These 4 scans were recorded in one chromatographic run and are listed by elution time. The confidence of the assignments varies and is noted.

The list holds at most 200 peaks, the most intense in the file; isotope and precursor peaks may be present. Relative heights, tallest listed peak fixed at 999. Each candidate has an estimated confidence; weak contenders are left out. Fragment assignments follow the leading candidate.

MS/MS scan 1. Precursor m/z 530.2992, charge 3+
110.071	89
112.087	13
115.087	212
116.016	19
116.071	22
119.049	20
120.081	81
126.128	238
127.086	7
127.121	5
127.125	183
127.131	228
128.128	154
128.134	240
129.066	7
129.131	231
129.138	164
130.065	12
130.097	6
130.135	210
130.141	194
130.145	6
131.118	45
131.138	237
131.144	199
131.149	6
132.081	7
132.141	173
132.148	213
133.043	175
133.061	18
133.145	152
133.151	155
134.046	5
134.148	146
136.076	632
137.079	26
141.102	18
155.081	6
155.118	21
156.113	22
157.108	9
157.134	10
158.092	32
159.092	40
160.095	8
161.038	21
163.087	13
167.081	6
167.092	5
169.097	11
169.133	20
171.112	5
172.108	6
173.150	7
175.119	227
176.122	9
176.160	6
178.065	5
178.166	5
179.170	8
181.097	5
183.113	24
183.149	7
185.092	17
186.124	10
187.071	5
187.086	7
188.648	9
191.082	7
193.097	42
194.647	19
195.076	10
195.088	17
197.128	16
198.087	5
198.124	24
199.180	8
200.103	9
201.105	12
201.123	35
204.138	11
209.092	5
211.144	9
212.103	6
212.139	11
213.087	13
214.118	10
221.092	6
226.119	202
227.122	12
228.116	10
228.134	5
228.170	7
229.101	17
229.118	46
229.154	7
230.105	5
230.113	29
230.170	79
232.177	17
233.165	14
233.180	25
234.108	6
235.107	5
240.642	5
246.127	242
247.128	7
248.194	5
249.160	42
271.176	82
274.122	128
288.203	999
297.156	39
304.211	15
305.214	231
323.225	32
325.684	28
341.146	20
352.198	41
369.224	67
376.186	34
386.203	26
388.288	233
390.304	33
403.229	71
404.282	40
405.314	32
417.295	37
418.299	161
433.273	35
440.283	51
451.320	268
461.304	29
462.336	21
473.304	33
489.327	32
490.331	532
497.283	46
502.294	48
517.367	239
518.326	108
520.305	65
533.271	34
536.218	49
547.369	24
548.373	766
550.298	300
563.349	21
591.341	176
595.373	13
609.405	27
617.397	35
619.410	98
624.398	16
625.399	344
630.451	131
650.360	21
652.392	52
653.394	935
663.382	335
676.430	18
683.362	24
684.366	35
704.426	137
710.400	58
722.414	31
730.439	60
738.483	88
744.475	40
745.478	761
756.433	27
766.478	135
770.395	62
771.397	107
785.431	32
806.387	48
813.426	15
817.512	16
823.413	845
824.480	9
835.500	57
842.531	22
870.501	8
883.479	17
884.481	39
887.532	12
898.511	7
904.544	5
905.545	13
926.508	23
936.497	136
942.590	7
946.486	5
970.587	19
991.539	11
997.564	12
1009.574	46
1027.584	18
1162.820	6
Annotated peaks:
175.119,y_1
288.203,y_2
403.229,y_3
550.298,y_4
663.382,y_5
823.413,y_6
936.497,y_7
490.331,b_2
653.394,b_3
766.478,b_4
926.508,b_5
520.305,b_6^2
157.108,y_1-18
158.092,y_1-17
271.176,y_2-17
386.203,y_3-17
533.271,y_4-17
806.387,y_6-17
473.304,b_2-17
405.314,a_1
462.336,a_2
625.399,a_3
738.483,a_4
898.511,a_5
193.097,int. GY-28
201.123,int. DI-28
221.092,int. GY
229.118,int. DI
246.127,int. IC(+57.02)-28
274.122,int. IC(+57.02)
376.186,int. IFD
536.218,int. C(+57.02)IFD
112.087,imm(R-17)
120.081,imm(F)
133.043,imm(C(cam))
136.076,imm(Y)
305.214,tag ion
126.128,reporter
127.121,reporter
127.125,reporter
127.131,reporter
128.128,reporter
128.134,reporter
129.131,reporter
129.138,reporter
130.135,reporter
130.141,reporter
130.145,reporter
131.138,reporter
131.144,reporter
131.149,reporter
132.141,reporter
132.148,reporter
133.145,reporter
133.151,reporter
134.148,reporter
137.079,imm(Y)+i
176.122,y_1+i
247.128,int. IC(+57.02)-28+i
Peptide call: K(+304.21)GYIC(+57.02)IFDIR (98%)
Cleavages seen: 8 of 9

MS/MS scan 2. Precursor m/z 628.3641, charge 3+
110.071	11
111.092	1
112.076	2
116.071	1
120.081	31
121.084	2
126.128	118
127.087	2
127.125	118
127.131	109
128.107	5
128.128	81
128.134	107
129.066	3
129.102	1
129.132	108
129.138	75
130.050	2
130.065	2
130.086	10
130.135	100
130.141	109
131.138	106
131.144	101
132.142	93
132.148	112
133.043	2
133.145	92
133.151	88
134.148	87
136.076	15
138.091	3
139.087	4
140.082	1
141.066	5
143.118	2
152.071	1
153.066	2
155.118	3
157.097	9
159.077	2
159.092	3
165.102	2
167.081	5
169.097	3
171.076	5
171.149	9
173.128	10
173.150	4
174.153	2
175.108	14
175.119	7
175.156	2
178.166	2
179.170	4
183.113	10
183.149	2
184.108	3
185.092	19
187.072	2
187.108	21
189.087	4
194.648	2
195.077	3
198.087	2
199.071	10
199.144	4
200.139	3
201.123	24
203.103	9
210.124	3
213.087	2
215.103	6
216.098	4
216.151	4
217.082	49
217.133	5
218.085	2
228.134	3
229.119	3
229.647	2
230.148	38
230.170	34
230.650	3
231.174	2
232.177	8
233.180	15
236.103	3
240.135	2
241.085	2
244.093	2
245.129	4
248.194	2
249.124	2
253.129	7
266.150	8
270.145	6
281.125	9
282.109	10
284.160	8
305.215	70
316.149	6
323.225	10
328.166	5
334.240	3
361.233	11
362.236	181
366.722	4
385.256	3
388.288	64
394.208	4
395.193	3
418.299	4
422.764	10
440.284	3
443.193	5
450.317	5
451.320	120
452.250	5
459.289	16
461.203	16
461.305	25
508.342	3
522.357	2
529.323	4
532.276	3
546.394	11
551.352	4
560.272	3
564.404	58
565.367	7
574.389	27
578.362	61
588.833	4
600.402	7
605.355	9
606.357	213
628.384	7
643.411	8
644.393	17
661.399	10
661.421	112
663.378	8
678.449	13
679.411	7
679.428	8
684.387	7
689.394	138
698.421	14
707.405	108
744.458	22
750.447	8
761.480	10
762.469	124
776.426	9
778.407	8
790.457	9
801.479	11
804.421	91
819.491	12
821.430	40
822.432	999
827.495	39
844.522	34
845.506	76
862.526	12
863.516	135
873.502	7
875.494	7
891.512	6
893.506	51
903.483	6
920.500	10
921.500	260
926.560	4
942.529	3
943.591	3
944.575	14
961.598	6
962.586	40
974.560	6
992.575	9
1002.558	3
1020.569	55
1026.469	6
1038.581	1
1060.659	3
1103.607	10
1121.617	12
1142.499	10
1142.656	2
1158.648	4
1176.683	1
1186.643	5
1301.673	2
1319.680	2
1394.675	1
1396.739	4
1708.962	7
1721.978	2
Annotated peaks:
451.320,y_1
564.404,y_2
661.421,y_3
762.469,y_4
863.516,y_5
962.586,y_6
1176.683,y_8
362.236,b_1
459.289,b_2
606.357,b_3
707.405,b_4
822.432,b_5
921.500,b_6
1020.569,b_7
1121.617,b_8
1319.680,b_10
546.394,y_2-18
643.411,y_3-18
644.393,y_3-17
744.458,y_4-18
845.506,y_5-18
944.575,y_6-18
689.394,b_4-18
804.421,b_5-18
903.483,b_6-18
1002.558,b_7-18
1103.607,b_8-18
1301.673,b_10-18
334.240,a_1
578.362,a_3
679.411,a_4
893.506,a_6
992.575,a_7
171.076,int. TN(-17.03)-28
171.149,int. VV-28
173.128,int. VT-28
175.108,int. TT-28
183.113,int. VT-18
185.092,int. TT-18
187.108,int. DV-28
189.087,int. TD-28
199.071,int. TN(-17.03)
199.144,int. VV
201.123,int. VT
203.103,int. TT
215.103,int. DV
217.082,int. TD
217.133,int. PF-28
245.129,int. PF
249.124,int. FT
316.149,int. TDV
461.203,int. PFTD
560.272,int. PFTDV
120.081,imm(F)
305.215,tag ion
126.128,reporter
127.125,reporter
127.131,reporter
128.128,reporter
128.134,reporter
129.132,reporter
129.138,reporter
130.135,reporter
130.141,reporter
131.138,reporter
131.144,reporter
132.142,reporter
132.148,reporter
133.145,reporter
133.151,reporter
134.148,reporter
121.084,imm(F)+i
218.085,int. TD+i
Peptide call: (+304.21)-GPFTDVVTTN(-17.03)LK(+304.21) (75%)

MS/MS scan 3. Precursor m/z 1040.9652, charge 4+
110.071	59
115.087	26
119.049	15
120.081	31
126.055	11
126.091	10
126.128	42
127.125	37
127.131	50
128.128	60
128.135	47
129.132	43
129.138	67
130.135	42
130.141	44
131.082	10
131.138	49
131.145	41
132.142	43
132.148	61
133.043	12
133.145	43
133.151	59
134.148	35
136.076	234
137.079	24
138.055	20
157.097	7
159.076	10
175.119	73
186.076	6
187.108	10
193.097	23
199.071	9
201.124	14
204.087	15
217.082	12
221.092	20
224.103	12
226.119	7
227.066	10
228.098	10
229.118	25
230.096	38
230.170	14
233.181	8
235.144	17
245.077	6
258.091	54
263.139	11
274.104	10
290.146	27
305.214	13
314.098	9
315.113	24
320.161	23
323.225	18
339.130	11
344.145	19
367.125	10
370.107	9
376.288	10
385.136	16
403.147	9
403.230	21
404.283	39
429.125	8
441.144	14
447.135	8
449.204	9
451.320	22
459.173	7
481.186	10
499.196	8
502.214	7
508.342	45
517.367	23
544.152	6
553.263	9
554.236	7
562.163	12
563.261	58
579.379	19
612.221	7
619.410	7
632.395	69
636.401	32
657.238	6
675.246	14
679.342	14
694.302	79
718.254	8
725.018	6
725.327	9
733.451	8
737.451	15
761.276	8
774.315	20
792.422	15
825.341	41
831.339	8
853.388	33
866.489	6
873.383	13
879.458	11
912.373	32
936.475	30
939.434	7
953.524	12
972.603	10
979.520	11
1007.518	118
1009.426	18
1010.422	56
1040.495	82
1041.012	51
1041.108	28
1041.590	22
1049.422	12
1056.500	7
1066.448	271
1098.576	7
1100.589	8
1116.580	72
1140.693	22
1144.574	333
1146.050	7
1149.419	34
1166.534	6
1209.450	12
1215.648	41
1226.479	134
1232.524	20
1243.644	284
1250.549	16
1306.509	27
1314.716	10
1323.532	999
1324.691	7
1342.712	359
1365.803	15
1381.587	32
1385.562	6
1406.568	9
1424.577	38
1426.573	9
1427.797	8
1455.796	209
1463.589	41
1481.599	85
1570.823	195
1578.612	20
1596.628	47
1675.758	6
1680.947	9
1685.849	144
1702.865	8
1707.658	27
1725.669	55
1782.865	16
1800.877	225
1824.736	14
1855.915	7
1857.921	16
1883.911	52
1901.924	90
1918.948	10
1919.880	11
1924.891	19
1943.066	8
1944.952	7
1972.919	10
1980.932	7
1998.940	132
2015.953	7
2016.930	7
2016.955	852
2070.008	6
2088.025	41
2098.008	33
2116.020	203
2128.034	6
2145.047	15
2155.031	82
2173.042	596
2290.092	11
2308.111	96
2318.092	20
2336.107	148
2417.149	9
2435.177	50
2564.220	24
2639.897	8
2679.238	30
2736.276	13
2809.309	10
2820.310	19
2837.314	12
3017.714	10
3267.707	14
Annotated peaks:
175.119,y_1
290.146,y_2
403.230,y_3
563.261,y_4
694.302,y_5
825.341,y_6
912.373,y_7
1009.426,y_8
1066.448,y_9
1226.479,y_10
1323.532,y_11
1424.577,y_12
1481.599,y_13
1596.628,y_14
1725.669,y_15
1824.736,y_16
404.283,b_1
517.367,b_2
632.395,b_3
792.422,b_4
879.458,b_5
936.475,b_6
1007.518,b_7
1144.574,b_8
1243.644,b_9
1342.712,b_10
1455.796,b_11
1570.823,b_12
1685.849,b_13
1800.877,b_14
1901.924,b_15
2016.955,b_16
2116.020,b_17
2173.042,b_18
2336.107,b_19
2435.177,b_20
2564.220,b_21
2679.238,b_22
2736.276,b_23
2837.314,b_24
1049.422,y_9-17
1209.450,y_10-17
1306.509,y_11-17
1406.568,y_12-18
1463.589,y_13-18
1578.612,y_14-18
1707.658,y_15-18
1324.691,b_10-18
1782.865,b_14-18
1883.911,b_15-18
1998.940,b_16-18
2098.008,b_17-18
2155.031,b_18-18
2318.092,b_19-18
2417.149,b_20-18
376.288,a_1
979.520,a_7
1116.580,a_8
1215.648,a_9
1314.716,a_10
1427.797,a_11
2088.025,a_17
2145.047,a_18
2308.111,a_19
2809.309,a_24
131.082,int. GT-28
157.097,int. VG
159.076,int. GT
193.097,int. GY-28
199.071,int. DT-18
201.124,int. ID-28
217.082,int. DT
221.092,int. GY
227.066,int. ED-18
229.118,int. ID
230.096,int. PC(+57.02)-28
235.144,int. YV-28
245.077,int. ED
258.091,int. PC(+57.02)
263.139,int. YV
274.104,int. DGT
315.113,int. PC(+57.02)G
320.161,int. VGY
344.145,int. LDD
403.147,int. EDGT
447.135,int. DDDT
449.204,int. GYVE
459.173,int. LDDD
499.196,int. PC(+57.02)GPS
110.071,imm(H)
133.043,imm(C(cam))
136.076,imm(Y)
305.214,tag ion
126.128,reporter
127.125,reporter
127.131,reporter
128.128,reporter
128.135,reporter
129.132,reporter
129.138,reporter
130.135,reporter
130.141,reporter
131.138,reporter
131.145,reporter
132.142,reporter
132.148,reporter
133.145,reporter
133.151,reporter
134.148,reporter
137.079,imm(Y)+i
1010.422,y_8+i
Peptide call: (+304.21)-VIDC(+57.02)SGAHVVLDDDTDVGYVEDGTPC(+57.02)GPSMMC(+57.02)LDR via the M+1 peak (99%)
Cleavages seen: 34 of 34

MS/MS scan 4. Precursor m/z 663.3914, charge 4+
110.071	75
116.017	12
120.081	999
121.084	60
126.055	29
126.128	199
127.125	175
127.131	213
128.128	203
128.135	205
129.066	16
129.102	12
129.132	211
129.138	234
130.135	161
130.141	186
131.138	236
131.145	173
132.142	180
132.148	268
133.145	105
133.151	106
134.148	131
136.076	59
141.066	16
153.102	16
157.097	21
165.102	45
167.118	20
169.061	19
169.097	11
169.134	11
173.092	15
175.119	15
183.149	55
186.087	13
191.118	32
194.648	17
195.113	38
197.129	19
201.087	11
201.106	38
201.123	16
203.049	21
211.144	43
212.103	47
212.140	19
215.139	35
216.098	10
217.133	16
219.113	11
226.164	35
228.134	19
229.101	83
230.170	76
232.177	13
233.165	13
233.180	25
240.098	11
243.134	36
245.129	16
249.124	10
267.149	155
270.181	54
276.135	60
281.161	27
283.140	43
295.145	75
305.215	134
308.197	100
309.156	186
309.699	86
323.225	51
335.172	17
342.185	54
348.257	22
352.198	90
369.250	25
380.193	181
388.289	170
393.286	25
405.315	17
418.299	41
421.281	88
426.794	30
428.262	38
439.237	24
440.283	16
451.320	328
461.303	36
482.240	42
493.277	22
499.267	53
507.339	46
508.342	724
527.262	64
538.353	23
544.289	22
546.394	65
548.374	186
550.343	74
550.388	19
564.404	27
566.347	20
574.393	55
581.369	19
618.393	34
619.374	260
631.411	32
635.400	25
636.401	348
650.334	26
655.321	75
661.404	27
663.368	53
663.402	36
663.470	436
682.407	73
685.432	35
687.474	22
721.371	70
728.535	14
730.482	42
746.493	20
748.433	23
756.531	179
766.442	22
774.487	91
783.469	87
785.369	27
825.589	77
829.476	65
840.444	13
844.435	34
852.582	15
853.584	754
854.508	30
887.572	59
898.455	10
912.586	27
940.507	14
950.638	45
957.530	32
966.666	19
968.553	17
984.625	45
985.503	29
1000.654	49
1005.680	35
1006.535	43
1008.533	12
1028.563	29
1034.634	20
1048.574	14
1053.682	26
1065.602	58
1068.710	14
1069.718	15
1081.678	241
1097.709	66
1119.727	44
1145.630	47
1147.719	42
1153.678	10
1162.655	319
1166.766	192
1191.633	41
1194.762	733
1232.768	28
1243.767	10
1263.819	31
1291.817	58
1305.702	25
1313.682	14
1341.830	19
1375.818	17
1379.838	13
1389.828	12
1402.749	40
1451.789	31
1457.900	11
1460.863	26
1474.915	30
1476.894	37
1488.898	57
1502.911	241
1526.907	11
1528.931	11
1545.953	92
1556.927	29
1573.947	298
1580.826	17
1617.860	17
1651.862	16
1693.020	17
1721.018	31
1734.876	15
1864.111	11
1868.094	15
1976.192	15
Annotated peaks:
451.320,y_1
226.164,y_1^2
508.342,y_2
636.401,y_3
783.469,y_4
854.508,y_5
968.553,y_6
1065.602,y_7
1162.655,y_8
295.145,b_2
1147.719,b_7
1375.818,b_9
1488.898,b_10
1868.094,b_14
618.393,y_3-18
619.374,y_3-17
766.442,y_4-17
1048.574,y_7-17
1145.630,y_8-17
267.149,a_2
1119.727,a_7
283.140,int. PNA
308.197,int. PPI
309.156,int. PPN
342.185,int. PML
380.193,int. PPNA
421.281,int. PPIL
439.237,int. PMLP
527.262,int. PPNAF
650.334,int. PMLPPN
655.321,int. PPNAFQ
661.404,int. K(+304.21)PM
756.531,int. PILK(+304.21)
774.487,int. LK(+304.21)PM
853.584,int. PPILK(+304.21)
950.638,int. PPILK(+304.21)P
984.625,int. PILK(+304.21)PM
120.081,imm(F)
305.215,tag ion
126.128,reporter
127.125,reporter
127.131,reporter
128.128,reporter
128.135,reporter
129.132,reporter
129.138,reporter
130.135,reporter
130.141,reporter
131.138,reporter
131.145,reporter
132.142,reporter
132.148,reporter
133.145,reporter
133.151,reporter
134.148,reporter
121.084,imm(F)+i
Peptide call: FFPPILK(+304.21)PMLPPNAFQGK(+304.21) (99%)
Cleavages seen: 11 of 17

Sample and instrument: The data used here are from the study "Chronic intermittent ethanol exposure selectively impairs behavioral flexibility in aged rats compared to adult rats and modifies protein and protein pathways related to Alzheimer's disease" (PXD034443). Taxonomy: Rattus norvegicus. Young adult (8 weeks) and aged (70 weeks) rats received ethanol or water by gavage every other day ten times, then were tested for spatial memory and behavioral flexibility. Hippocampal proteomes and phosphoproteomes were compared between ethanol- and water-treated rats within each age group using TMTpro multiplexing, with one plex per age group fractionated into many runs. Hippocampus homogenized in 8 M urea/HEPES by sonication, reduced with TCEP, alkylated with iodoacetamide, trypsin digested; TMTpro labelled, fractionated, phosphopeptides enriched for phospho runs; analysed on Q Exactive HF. Recorded for this sample: material: hippocampus; time: young adult (8 weeks old at start); tmt mix: ethanol gavage and water gavage rats; fraction: 11. Protease: trypsin. Instrument: Q Exactive HF.